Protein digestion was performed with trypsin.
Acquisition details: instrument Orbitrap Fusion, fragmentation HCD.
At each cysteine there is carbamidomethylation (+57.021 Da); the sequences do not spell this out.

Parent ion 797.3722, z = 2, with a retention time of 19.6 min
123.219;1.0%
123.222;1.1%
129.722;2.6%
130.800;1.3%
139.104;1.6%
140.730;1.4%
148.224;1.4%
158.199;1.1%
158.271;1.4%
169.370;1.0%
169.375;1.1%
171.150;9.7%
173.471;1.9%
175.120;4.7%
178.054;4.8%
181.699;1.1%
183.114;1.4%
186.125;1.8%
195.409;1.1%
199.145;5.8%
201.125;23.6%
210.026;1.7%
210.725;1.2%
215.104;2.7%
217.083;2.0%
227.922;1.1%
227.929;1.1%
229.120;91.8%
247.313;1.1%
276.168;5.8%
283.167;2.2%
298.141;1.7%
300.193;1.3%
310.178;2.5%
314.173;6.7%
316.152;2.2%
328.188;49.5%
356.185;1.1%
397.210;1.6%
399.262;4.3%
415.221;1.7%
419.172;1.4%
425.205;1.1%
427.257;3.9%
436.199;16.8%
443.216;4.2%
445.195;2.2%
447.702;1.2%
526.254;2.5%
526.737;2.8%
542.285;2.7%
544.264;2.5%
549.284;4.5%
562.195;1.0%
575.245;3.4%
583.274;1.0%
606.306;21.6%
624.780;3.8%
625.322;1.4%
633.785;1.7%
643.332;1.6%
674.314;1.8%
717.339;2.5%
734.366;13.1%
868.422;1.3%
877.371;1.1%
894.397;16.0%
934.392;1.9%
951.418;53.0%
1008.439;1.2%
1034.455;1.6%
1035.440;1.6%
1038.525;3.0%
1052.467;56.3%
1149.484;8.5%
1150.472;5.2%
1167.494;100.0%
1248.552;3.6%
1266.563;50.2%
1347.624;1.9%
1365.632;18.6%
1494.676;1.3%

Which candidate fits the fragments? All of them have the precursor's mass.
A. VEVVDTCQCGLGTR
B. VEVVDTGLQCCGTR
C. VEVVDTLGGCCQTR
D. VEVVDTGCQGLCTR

VEVVDTGCQGLCTR, candidate D. Ion types: b and y; matched: 15 for A, 17 for B, 15 for C and 21 for D.

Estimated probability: 99%
Labelled peaks: internal VV-CO 171.150, y(1) 175.120, internal VV 199.145, a(2) 201.125, internal VD 215.104, internal DT 217.083, b(2) 229.120, y(2) 276.168, internal VDT-H2O 298.141, a(3) 300.193, b(3)-H2O 310.178, internal VVD 314.173, internal VDT 316.152, b(3) 328.188, a(4) 399.262, internal VVDT 415.221, y(3)-NH3 419.172, b(4) 427.257, y(3) 436.199, internal EVVD 443.216, y(7)++ 447.702, y(9)++ 526.737, b(5) 542.285, y(4) 549.284, y(10)-H2O++ 575.245, y(5) 606.306, y(11)-H2O++ 624.780, b(6)-H2O 625.322, y(11)++ 633.785, b(6) 643.332, y(12)-H2O++ 674.314, y(6)-NH3 717.339, y(6) 734.366, y(7)-NH3 877.371, y(7) 894.397, y(8)-NH3 934.392, y(8) 951.418, y(9)-H2O 1034.455, y(9)-NH3 1035.440, y(9) 1052.467, y(10)-H2O 1149.484, y(10)-NH3 1150.472, y(10) 1167.494, y(11)-H2O 1248.552, y(11) 1266.563, y(12)-H2O 1347.624, y(12) 1365.632, y(13) 1494.676